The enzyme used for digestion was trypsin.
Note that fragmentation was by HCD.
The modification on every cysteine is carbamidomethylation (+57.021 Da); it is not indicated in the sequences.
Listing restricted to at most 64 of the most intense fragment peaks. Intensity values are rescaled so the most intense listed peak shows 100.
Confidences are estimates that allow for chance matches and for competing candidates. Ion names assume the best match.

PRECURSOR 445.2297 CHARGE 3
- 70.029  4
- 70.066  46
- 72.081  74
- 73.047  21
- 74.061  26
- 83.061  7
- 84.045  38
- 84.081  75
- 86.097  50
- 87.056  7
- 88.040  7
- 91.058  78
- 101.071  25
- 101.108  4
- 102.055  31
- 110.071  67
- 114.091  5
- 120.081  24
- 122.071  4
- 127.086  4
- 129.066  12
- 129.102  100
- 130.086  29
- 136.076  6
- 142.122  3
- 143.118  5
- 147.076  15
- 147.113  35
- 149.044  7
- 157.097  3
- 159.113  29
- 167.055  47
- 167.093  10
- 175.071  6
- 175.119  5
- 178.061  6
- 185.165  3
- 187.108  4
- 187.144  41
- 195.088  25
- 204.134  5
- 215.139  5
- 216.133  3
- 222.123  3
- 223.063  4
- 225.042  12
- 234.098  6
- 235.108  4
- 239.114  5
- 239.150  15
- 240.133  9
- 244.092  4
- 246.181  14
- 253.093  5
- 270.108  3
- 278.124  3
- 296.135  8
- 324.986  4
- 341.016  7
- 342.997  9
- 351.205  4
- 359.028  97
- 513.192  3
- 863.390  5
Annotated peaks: 147.11 y1 +K, 74.06 y1^2, 204.13 y2 +G, 351.21 y3 +F, 863.39 y9, 215.14 b2 +TL, 129.10 y1-H2O, 130.09 y1-NH3, 187.11 y2-NH3, 187.14 a2, 244.09 internal GGE, 270.11 internal PGD, 513.19 internal PGDGGE, 70.07 P immonium, 84.05 E-H2O immonium, 84.08 K-NH3 immonium, 86.10 L/I immonium, 88.04 D immonium, 101.07 Q immonium, 101.11 K immonium, 102.06 E immonium, 120.08 F immonium
Top candidate: TLQKPGDGGEFGK - very likely, 90%
Mods: none
Chemical formula: C58H92N16O20
Precursor error: -0.1 ppm
Bond coverage: 5 of 12
Precursor neutral mass: 1332.667 Da
Stretches of unproven order: T1-L2, Q3-K4, P5-E10